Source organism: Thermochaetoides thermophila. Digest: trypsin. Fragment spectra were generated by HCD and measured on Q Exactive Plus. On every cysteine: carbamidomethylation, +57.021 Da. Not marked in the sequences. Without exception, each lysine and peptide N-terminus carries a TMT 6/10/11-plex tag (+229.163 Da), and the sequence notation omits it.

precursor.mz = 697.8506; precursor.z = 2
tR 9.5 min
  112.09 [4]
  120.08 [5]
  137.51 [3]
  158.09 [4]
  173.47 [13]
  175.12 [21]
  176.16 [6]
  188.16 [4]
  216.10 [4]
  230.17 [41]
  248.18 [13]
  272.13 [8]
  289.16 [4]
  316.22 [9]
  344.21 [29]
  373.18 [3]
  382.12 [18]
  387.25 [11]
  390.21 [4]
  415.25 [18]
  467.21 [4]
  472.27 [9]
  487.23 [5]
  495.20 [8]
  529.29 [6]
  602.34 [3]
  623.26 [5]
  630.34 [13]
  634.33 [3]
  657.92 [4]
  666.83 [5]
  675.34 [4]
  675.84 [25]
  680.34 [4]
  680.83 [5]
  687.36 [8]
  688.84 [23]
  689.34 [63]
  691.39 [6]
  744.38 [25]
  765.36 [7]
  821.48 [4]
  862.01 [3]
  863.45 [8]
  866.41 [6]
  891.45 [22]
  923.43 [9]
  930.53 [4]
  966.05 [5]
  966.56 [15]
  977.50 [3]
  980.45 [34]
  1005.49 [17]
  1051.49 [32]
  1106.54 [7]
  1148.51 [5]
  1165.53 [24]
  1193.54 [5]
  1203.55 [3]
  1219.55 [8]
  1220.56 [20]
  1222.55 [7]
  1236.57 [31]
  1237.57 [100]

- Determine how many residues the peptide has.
  It contains 12 residues.

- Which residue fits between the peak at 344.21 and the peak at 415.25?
  Between the peaks lies a gap of 71.04, matching alanine (A), for which the residue mass is 71.04.

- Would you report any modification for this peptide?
  Negative.

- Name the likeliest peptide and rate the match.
  NAGGTGGFNTNR
Chance of being right: 99%

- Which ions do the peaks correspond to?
  imm R-NH3 (112.09), imm F (120.08), y1-NH3 (158.09), y1 (175.12), internal-NT (216.10), tag ion (230.17), y2-NH3 (272.13), y2 (289.16), a1 (316.22), b1 (344.21), y3-NH3 (373.18), a2 (387.25), y3 (390.21), b2 (415.25), b3 (472.27), y4-NH3 (487.23), b4 (529.29), a5 (602.34), b5 (630.34), b6 (687.36), prec-H2O^2 (688.84), prec-NH3^2 (689.34), b7 (744.38), y7 (765.36), a8 (863.45), y8 (866.41), b8 (891.45), y9 (923.43), a9 (977.50), y10 (980.45), b9 (1005.49), y11 (1051.49), b10 (1106.54), b11-NH3 (1203.55)

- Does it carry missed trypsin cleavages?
  None.